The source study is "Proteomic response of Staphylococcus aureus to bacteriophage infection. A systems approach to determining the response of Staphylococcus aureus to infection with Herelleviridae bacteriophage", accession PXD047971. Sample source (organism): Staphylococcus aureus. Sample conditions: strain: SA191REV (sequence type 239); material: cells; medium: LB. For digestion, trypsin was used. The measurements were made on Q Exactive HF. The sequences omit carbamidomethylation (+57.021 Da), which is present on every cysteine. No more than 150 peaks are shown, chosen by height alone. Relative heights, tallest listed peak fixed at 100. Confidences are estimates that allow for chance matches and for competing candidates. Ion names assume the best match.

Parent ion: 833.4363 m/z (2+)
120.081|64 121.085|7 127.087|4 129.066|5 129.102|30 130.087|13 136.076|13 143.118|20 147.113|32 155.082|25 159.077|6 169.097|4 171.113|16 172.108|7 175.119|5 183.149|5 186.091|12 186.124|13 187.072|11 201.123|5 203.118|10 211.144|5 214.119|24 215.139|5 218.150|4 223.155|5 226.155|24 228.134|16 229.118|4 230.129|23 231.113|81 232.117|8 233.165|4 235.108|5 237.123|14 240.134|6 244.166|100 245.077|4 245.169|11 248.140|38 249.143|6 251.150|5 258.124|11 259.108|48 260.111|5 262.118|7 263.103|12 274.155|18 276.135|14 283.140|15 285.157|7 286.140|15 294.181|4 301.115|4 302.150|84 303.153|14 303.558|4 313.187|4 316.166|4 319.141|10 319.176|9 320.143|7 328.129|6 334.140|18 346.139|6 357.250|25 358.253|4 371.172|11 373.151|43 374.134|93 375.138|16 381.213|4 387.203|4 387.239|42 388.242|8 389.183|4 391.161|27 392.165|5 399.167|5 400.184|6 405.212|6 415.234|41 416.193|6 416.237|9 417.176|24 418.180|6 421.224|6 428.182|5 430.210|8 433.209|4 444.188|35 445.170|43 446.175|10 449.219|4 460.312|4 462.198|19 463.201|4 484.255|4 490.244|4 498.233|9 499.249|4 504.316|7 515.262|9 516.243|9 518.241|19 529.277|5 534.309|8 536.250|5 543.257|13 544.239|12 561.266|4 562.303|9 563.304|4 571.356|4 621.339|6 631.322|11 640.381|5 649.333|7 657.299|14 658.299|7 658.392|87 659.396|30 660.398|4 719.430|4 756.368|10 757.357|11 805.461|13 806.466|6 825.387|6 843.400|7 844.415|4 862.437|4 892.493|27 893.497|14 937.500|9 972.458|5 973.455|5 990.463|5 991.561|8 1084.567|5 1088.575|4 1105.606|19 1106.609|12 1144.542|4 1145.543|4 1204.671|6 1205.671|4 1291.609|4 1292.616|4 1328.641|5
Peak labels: imm F at 120.081; imm F iso1 at 121.085; internal-PG-CO at 127.087; y1-H2O+ at 129.102; y1-NH3+ at 130.087; internal-AV-CO at 143.118; y1+ at 147.113; internal-PG at 155.082; internal-DA-CO at 159.077; internal-AV at 171.113; internal-LP-CO at 183.149; internal-VN-CO at 186.124; internal-DA at 187.072; internal-LP at 211.144; internal-VN at 214.119; y2-H2O+ at 226.155; internal-SF at 235.108; y2+ at 244.166; y2+ iso1 at 245.169; a2+ at 248.140; a2+ iso1 at 249.143; b2-H2O+ at 258.124; b2-NH3+ at 259.108; b2-NH3+ iso1 at 260.111; internal-FD at 263.103; b2+ at 276.135; internal-AVN at 285.157; internal-DAV at 286.140; internal-FPG at 302.150; internal-FPG iso1 at 303.153; internal-VNV at 313.187; internal-FDA at 334.140; y3+ at 357.250; y3+ iso1 at 358.253; b3-H2O+ at 373.151; b3-NH3+ at 374.134; b3-NH3+ iso1 at 375.138; internal-SFPG at 389.183; b3+ at 391.161; b3+ iso1 at 392.165; internal-DAVN at 400.184; internal-PGFL at 415.234; internal-PGFL iso1 at 416.237; internal-FDAV at 433.209; b4-H2O+ at 444.188; b4-NH3+ at 445.170; b4-NH3+ iso1 at 446.175; internal-FPGF at 449.219; b4+ at 462.198; b4+ iso1 at 463.201; y4+ at 504.316; b5-H2O+ at 543.257; b5-NH3+ at 544.239; b5+ at 561.266; b6-H2O+ at 657.299; b6-H2O+ iso1 at 658.299; y6+ at 658.392; y6+ iso1 at 659.396; y6+ iso2 at 660.398; b7-H2O+ at 756.368; b7-NH3+ at 757.357; y7+ at 805.461; y7+ iso1 at 806.466; b8-H2O+ at 843.400; y8+ at 892.493; y8+ iso1 at 893.497; b9-H2O+ at 990.463; y9+ at 991.561; y10-NH3+ at 1088.575; y10+ at 1105.606; y10+ iso1 at 1106.609; b11-H2O+ at 1144.542; b11-H2O+ iso1 at 1145.543; y11+ at 1204.671; y11+ iso1 at 1205.671; b12-H2O+ at 1291.609; b12-H2O+ iso1 at 1292.616
Possible identities:
1. QFDAVNVSFPGFLPK: 0.99
Chemical formula: C80H116N18O21; Theoretical neutral mass: 1664.8562 Da; Error: +1.1 ppm; Matched intensity: 69%; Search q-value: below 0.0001; Source protein: 3-phosphoshikimate 1-carboxyvinyltransferase (aroA, P63584); Organism: Staphylococcus aureus; Measured neutral mass: 1664.858 Da; Residues the ladder does not order: Q1-F2, P10-G11